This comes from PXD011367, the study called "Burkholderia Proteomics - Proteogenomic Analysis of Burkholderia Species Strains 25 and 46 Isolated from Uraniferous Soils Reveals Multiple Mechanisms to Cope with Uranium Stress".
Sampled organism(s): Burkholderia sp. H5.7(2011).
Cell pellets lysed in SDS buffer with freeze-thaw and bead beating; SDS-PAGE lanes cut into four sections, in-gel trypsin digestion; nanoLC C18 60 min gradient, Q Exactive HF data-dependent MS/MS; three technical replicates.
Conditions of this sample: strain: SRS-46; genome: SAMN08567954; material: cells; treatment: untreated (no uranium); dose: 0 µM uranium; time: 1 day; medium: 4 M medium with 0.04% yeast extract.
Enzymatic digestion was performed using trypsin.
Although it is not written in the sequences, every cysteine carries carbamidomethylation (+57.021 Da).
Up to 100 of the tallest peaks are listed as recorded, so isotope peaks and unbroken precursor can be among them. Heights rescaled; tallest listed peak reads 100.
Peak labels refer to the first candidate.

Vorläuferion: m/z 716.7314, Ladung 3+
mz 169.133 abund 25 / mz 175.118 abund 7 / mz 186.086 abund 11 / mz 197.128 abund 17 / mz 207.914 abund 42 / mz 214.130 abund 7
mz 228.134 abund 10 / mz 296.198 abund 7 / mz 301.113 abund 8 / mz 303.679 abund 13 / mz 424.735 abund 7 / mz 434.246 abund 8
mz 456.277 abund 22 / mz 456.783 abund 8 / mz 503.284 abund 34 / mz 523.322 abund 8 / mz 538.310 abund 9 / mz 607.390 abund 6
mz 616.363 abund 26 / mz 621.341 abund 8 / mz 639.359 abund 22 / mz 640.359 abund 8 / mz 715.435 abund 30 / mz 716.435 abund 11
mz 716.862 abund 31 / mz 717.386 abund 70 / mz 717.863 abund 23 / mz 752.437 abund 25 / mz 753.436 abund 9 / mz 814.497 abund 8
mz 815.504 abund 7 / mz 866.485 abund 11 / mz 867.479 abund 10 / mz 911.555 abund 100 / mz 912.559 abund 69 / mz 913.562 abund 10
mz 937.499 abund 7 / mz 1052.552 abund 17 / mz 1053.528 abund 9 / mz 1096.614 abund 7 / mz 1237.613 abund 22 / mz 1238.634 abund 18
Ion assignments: 169.133 internal PV-CO, 186.086 internal NA, 197.128 internal PV, 214.130 b2, 228.134 internal LN, 296.198 internal PVV, 301.113 internal NAD, 424.735 b9-H2O^2, 456.277 y9^2, 456.783 y9^2+i, 503.284 y5, 523.322 internal PVVLGG, 538.310 b6, 616.363 y6, 621.341 b7-H2O, 639.359 b7, 640.359 b7+i, 752.437 b8, 753.436 b8+i, 814.497 y8, 815.504 y8+i, 866.485 b9, 911.555 y9, 912.559 y9+i, 913.562 y9+2i, 1052.552 b11, 1237.613 b13
Putative peptide: GRPVGATLNADGQPVVLGGIEK (0.90)
Modifications: none
Calculated monoisotopic mass: 2147.1699 Da
Matched intensity: 64%
Bond coverage: 10 of 21